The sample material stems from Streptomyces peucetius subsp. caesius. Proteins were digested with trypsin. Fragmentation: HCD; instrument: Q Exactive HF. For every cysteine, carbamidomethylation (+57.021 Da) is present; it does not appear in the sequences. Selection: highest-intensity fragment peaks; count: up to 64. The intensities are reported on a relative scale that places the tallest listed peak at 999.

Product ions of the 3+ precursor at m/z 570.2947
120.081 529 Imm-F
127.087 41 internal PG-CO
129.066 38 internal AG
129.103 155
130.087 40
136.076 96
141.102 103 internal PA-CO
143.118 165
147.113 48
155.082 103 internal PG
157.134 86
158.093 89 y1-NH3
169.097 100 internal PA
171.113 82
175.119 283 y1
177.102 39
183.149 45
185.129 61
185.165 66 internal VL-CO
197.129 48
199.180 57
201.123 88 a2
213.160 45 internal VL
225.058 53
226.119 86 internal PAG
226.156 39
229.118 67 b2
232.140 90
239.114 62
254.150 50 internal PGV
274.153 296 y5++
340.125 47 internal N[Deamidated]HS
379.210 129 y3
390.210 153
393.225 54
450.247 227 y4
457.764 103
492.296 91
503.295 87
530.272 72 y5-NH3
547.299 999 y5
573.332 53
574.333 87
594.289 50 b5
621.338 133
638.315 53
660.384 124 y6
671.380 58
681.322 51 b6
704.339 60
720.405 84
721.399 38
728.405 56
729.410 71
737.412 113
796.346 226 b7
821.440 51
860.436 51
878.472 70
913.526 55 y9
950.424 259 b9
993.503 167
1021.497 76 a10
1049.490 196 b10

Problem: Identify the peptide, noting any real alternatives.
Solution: VELN[Deamidated]HSDPGVLPAGFR
Confidence: probable

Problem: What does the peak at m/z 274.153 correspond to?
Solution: Assignment for m/z 274.153: y5++, i.e. the last 5 residues (PAGFR), charge 2+.

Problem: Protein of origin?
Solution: PhoH family protein (OGH68_23550, A0ABY6IBA5), residues 92 to 107.